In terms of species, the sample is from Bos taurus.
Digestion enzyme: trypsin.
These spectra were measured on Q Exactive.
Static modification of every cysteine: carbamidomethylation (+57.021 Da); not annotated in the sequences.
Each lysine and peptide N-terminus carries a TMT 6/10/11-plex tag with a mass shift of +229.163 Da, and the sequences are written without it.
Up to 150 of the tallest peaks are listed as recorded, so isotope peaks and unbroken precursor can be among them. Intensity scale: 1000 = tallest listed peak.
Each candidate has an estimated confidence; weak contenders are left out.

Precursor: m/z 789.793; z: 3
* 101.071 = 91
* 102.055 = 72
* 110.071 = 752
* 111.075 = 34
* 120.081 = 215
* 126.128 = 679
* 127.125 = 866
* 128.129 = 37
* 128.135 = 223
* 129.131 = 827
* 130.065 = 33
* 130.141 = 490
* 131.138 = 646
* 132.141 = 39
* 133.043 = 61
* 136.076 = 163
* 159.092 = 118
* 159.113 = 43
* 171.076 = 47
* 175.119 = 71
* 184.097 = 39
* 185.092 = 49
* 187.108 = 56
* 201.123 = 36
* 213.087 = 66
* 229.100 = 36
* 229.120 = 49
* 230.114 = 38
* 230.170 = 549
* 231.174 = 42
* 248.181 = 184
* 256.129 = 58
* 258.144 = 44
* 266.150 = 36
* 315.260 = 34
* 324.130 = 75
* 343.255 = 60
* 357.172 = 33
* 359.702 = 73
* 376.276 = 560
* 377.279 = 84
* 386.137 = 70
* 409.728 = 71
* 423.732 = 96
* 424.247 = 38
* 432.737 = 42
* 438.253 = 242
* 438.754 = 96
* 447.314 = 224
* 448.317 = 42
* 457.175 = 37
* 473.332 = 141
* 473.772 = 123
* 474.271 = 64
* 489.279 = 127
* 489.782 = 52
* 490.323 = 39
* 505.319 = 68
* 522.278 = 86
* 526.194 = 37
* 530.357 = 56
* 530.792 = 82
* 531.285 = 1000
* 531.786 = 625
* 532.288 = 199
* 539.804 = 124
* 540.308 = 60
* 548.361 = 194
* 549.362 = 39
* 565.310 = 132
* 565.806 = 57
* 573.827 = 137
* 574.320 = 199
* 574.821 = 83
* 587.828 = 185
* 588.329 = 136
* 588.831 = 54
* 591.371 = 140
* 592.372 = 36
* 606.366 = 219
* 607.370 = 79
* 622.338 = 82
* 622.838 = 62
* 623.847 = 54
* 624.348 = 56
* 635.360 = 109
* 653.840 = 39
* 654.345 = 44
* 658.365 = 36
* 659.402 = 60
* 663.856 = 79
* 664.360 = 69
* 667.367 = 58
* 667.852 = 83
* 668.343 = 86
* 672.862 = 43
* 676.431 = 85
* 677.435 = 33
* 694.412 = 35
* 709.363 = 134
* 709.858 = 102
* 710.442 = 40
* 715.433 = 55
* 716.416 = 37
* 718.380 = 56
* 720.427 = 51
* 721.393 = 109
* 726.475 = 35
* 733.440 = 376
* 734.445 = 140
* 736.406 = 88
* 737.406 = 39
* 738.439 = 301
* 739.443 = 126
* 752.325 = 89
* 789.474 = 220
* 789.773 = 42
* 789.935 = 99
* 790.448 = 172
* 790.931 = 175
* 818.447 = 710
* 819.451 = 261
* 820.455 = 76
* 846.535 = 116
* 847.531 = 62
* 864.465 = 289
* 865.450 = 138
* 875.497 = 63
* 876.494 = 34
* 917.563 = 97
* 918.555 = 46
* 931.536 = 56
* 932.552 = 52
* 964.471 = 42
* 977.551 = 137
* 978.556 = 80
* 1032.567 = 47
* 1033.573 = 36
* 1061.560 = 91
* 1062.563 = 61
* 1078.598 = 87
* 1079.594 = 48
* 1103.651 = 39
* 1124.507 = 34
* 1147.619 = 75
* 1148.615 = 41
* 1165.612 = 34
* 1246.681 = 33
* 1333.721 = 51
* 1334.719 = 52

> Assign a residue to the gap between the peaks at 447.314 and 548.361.
Gap 101.047: threonine (T), residue mass 101.048.

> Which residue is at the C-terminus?
K, that is, lysine.

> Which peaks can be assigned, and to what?
Imm-Q 101.071, Imm-E 102.055, reporter ion 126.128, reporter ion 127.125, reporter ion 128.129, reporter ion 128.135, reporter ion 129.131, reporter ion 130.141, reporter ion 131.138, reporter ion+i 132.141, Imm-Y 136.076, tag ion 230.170, tag ion+i 231.174, SVA internal 258.144, y1 376.276, y1+i 377.279, y2 447.314, y2+i 448.317, b2 522.278, y3 548.361, y3+i 549.362, b3 635.360, y5-18 715.433, y5-17 716.416, y5 733.440, y5+i 734.445, b4 736.406, b4+i 737.406, b5 864.465, y7 917.563, b6 977.551, b6+i 978.556, b7 1078.598, b7+i 1079.594, b8-18 1147.619, b8-18+i 1148.615, b9-18 1246.681, b10-18 1333.721, b10-18+i 1334.719

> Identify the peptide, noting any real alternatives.
YELTQLTSVSVALGQTAK, 0.99

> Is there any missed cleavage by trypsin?
None present.

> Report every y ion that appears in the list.
y1, y2, y3, y5 and y7.

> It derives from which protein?
Ig-like domain-containing protein (A0ABI0P604), residues 21 to 38.